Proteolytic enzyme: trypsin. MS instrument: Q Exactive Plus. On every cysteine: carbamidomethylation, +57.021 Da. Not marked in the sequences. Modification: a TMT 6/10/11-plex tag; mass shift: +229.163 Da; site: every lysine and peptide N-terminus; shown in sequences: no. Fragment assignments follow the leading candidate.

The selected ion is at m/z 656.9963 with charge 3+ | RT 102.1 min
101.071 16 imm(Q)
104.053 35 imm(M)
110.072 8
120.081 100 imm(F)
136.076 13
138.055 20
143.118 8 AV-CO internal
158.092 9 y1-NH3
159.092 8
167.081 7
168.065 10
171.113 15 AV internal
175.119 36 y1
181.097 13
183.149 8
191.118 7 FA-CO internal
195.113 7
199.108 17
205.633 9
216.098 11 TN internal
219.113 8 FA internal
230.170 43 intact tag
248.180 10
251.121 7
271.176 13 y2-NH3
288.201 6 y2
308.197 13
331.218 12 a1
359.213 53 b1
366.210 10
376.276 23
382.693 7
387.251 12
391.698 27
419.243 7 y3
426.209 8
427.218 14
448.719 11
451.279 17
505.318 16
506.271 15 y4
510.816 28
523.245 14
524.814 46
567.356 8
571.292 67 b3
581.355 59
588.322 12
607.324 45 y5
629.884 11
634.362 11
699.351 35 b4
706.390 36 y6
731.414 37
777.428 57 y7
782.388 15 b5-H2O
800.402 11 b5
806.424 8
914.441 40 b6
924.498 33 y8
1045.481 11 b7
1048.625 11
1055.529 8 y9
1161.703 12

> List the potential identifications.
EPDQTNMFAVTSMLR (secure, 99%)
Likely also present: KADAGFLPPLPTLDPEEK, 4+, precursor 657.13. Ions: 376.276 = y1, 505.318 = y2, 634.362 = y3, 731.414 = y4, 1048.625 = b6, 1161.703 = b7